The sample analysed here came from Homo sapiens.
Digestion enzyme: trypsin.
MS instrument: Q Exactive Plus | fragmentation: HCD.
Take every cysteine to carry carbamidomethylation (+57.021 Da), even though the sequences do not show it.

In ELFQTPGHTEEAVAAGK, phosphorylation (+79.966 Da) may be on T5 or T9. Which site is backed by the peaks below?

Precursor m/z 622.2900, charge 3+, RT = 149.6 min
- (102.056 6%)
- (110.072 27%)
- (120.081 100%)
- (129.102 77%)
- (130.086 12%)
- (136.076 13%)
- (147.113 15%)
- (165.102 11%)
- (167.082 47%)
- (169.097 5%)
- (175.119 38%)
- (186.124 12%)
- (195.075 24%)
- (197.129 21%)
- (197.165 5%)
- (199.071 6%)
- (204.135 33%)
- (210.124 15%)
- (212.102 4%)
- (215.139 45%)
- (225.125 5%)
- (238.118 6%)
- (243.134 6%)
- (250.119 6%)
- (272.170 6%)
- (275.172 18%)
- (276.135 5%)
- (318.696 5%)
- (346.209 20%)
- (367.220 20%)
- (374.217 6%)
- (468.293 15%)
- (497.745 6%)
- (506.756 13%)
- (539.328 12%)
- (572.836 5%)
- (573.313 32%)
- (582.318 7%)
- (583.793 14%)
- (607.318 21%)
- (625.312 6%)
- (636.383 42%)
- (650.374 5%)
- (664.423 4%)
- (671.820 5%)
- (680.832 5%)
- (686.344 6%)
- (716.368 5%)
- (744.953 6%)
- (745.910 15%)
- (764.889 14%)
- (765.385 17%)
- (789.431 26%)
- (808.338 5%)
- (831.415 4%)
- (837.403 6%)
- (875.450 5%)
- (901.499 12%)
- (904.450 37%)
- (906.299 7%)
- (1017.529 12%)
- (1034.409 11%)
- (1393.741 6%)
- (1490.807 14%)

Fits T5, not T9: y10++ at 506.756, y12++ at 583.793 and y9 at 875.450. Localized to T5: ELFQT[Phospho]PGHTEEAVAAGK.

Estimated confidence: high
Fragment assignments:
m/z 102.056: a1
m/z 110.072: immonium H
m/z 120.081: immonium F
m/z 129.102: y1-H2O
m/z 130.086: y1-NH3
m/z 147.113: y1
m/z 186.124: y2-H2O
m/z 204.135: y2
m/z 215.139: a2
m/z 225.125: b2-H2O
m/z 243.134: b2
m/z 275.172: y3
m/z 346.209: y4
m/z 506.756: y10++
m/z 583.793: y12++
m/z 625.312: y13-H3PO4++
m/z 875.450: y9